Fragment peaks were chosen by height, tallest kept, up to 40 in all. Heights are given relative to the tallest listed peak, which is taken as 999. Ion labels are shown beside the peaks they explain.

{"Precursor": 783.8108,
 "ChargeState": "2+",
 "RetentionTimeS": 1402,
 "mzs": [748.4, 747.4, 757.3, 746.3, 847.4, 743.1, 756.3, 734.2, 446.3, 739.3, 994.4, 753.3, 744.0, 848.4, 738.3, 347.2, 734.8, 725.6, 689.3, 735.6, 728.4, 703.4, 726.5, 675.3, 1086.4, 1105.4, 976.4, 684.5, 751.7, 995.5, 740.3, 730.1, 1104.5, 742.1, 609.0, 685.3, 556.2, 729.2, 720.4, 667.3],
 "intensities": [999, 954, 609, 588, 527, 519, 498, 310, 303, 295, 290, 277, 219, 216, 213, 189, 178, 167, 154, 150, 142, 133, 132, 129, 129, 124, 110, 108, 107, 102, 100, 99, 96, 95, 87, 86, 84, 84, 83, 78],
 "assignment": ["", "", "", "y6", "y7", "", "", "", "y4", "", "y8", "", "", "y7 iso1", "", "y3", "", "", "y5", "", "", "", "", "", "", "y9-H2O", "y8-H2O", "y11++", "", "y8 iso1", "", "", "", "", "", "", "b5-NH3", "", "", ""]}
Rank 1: QADEEM[Oxidation]TGY[Phospho]VATR
How sure: very high, 99%
PTMs: oxidation on M6 and phosphorylation on Y9 | Calculated mass: 1565.6069 Da | Error: +0.1 ppm | Matched intensity: 29% | Cleavages seen: 7 of 12 | Source protein: Mitogen-activated protein kinase 11 (MAPK11, Q15759) | Organism: Homo sapiens | Stretches of unproven order: Q1-A2, D3-E5, A11-R13

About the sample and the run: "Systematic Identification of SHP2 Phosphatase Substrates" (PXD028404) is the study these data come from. The sample was prepared from Homo sapiens. Conditions of this sample: strain: HEK293 SHP2 knockout; material: cells; genotype: SHP2 C459S/D425A substrate-trapping mutant; treatment: EGF; extract: global, PT66 phosphotyrosine antibody and PolyMAC enrichment. The proteins were cleaved with trypsin. Precursors were fragmented using CID; instrument: LTQ Orbitrap Velos. The fragment scans are low resolution (about ±0.5 m/z).